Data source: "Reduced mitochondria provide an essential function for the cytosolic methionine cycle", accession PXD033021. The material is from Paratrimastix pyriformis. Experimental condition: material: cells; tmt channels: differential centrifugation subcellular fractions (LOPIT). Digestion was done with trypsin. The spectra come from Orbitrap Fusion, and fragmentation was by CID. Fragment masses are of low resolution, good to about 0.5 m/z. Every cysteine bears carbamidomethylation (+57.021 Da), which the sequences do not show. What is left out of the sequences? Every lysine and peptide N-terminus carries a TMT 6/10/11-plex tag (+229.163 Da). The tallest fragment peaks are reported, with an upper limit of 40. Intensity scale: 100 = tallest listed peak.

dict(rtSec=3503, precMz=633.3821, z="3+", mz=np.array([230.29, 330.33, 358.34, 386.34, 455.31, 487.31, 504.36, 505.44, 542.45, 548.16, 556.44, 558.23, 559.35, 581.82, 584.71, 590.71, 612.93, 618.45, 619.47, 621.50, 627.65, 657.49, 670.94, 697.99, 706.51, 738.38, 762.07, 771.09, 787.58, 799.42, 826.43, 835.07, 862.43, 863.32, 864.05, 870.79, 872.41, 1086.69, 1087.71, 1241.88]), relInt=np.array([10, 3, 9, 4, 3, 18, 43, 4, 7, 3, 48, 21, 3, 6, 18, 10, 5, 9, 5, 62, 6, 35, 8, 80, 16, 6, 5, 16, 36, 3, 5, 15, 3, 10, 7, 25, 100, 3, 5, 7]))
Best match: QEAVPKPADKQ - 99%
Formula: C76[13C]12H147N18[15N]3O24
Theoretical neutral mass: 1897.1241 Da
Intensity explained: 61%
Protein: 60S ribosomal protein L17 (PAPYR_9560, A0ABQ8UDM6)
Residues: 160-170
Organism: Paratrimastix pyriformis
Precursor neutral mass: 1897.124 Da
Residues whose order the peaks leave open: P5-K6, P7-D9
What each peak is:
330.33: a1
358.34: b1
487.31: b2
504.36: y2
505.44: y2 M+1
556.44: b6 2+
584.71: b10 3+
621.50: y7 2+
627.65: precursor-H2O 3+
657.49: b4
670.94: y8 2+
697.99: b9 2+
706.51: y9 2+
762.07: y10-H2O 2+
771.09: y10 2+
787.58: y5
1241.88: y7